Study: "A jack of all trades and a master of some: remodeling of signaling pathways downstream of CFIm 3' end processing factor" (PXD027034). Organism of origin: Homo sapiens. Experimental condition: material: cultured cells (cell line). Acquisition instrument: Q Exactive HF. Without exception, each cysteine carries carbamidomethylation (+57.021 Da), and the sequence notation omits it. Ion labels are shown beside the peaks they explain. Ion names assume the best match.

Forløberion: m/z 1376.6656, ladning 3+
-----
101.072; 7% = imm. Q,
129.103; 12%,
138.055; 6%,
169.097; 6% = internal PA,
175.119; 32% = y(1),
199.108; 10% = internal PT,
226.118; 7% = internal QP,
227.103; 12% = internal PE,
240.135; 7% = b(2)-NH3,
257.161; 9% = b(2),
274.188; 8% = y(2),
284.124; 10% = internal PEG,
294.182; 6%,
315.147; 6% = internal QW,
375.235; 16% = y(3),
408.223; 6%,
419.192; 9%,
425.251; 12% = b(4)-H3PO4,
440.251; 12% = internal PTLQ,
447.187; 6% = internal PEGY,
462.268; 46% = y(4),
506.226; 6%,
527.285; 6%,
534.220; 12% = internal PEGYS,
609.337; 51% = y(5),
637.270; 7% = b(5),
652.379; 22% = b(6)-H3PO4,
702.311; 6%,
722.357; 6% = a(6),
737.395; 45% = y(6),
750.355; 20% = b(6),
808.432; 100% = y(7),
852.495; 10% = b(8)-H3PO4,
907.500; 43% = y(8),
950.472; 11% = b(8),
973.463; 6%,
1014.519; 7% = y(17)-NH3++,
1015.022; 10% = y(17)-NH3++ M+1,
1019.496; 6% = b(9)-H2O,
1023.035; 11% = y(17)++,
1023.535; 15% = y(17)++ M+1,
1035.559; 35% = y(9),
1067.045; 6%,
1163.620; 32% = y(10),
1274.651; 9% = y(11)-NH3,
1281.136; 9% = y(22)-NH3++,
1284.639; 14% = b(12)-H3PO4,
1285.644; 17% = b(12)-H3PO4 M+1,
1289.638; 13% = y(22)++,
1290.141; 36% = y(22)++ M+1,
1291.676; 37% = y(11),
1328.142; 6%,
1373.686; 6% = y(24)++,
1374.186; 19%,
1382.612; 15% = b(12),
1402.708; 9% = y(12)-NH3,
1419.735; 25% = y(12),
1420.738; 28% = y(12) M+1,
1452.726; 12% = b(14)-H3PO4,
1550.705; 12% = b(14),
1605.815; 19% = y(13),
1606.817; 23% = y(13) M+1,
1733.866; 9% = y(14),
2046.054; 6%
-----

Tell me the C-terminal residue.
It is arginine (R).

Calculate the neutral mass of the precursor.
The m/z less the proton mass (1.00728), all multiplied by 3, is 4126.975 Da.

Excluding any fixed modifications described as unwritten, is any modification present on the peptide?
The answer is yes: phosphorylation on S3.

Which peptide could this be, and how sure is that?
1. KQS[Phospho]VNISLSGCQPAPEGYSPTLQWQQQQVAQFSTVR [0.99]

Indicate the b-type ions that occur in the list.
b2, b5, b6, b8, b12 and b14.

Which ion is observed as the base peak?
The peak at m/z 808.432 is the ion y(7), which here means the last 7 residues (AQFSTVR), charge 1+.

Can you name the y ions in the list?
y1, y2, y3, y4, y5, y6, y7, y8, y9, y10, y11, y12, y13, y14, y17, y22 and y24.